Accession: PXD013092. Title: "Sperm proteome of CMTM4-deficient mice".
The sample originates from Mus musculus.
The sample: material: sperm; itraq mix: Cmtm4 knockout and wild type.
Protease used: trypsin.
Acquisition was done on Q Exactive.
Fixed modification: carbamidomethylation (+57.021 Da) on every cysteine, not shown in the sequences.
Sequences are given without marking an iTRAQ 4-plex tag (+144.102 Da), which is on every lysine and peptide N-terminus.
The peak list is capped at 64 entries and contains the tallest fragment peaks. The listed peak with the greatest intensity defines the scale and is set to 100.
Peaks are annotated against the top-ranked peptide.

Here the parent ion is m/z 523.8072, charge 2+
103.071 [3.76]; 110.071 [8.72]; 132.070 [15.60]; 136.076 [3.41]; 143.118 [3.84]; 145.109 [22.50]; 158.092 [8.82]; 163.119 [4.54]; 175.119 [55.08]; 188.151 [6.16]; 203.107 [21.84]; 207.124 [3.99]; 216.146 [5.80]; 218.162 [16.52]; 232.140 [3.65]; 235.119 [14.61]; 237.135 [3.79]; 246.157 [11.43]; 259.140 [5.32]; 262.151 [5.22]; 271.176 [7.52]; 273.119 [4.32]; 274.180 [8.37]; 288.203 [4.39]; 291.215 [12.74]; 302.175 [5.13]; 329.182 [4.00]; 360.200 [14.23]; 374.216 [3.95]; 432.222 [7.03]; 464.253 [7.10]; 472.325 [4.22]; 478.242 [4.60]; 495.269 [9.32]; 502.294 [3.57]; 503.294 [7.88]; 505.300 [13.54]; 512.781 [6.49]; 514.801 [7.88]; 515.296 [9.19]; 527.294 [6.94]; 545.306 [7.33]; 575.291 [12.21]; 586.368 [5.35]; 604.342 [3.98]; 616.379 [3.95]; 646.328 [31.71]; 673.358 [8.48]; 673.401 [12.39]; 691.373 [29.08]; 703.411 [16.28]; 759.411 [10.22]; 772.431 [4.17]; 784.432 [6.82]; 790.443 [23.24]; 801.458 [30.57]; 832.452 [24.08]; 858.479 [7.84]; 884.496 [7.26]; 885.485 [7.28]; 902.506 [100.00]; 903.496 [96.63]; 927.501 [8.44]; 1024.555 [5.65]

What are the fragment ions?
y1 = 175.12; b5 = 646.33; y7 = 801.46; intact tag = 145.11; a1 = 218.16; y6 = 673.40; b4 = 575.29; b1 = 246.16; b6 = 759.41; precursor-17^2 = 515.30; y1-17 = 158.09; precursor-18^2 = 514.80; y2-17 = 271.18; y7-17 = 784.43; y5 = 586.37; y2 = 288.20; SNA internal = 273.12; y4 = 472.33; b2 = 374.22

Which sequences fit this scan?
TQSNAILR (0.99)

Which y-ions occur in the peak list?
y1, y2, y4, y5, y6 and y7.